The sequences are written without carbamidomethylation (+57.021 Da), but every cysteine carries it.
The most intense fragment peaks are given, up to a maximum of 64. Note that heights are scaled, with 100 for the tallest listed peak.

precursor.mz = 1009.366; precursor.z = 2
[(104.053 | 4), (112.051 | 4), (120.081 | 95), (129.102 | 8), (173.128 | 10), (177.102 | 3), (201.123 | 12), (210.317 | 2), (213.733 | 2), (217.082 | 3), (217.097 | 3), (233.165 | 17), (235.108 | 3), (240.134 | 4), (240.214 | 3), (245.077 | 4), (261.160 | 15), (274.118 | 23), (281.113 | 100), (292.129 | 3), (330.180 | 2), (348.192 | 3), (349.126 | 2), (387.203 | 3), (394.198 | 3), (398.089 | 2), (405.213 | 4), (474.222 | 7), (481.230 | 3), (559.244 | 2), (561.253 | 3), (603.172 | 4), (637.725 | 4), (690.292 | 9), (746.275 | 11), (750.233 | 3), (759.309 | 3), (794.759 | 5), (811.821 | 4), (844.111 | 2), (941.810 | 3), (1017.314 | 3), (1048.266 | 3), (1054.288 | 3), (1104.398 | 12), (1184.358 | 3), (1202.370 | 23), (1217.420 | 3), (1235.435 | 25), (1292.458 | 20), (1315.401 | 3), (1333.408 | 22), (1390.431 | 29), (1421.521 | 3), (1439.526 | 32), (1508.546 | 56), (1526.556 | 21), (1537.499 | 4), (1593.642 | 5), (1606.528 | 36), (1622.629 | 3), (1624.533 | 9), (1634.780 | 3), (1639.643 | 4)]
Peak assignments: y2 = 281.113; y3 = 394.198; y4 = 481.230; b4 = 474.222; b5 = 561.253; b6 = 690.292; b10 = 1202.370; b11 = 1333.408; b12 = 1390.431; b13 = 1537.499; b14 = 1624.533; b2-H2O = 240.134; b7-H3PO4 = 759.309; b10-H3PO4 = 1104.398; b10-H2O = 1184.358; b11-H3PO4 = 1235.435; b11-H2O = 1315.401; b12-H3PO4 = 1292.458; b13-H3PO4 = 1439.526; b14-H3PO4 = 1526.556; b14-H2O = 1606.528; b15-H3PO4 = 1639.643; int(SL-CO) = 173.128; int(SL) = 201.123; int(ES) = 217.082; int(FS-H2O) = 217.097; int(LF-CO) = 233.165; int(FS) = 235.108; int(LF) = 261.160; int(GFS-H2O) = 274.118; int(GFS) = 292.129; int(FSL-H2O) = 330.180; int(FSL) = 348.192; int(GFSL) = 405.213; Imm-M = 104.053; Imm-F = 120.081
Likeliest peptide: KESESES(+79.97)DDDMGFSLFD
Estimated probability: 0.99
Modified residues: phosphorylation on S7
Chemical formula: C80H117N18O39PS
Bonds covered: 9 of 16
Source protein: Large ribosomal subunit protein P1 (A0A913Y023)
Location: 95-111
Protein's organism: Exaiptasia diaphana
Residues whose order the peaks leave open: K1-E4, S7-D10, F16-D17

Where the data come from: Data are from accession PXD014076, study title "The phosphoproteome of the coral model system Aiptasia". The sample derives from Exaiptasia diaphana. Sample conditions: material: whole anemones; extract: TiO2 phosphopeptide enrichment after high pH fractionation. Digestion protease: trypsin. Charge deconvolution was applied to those fragments whose charge was readable.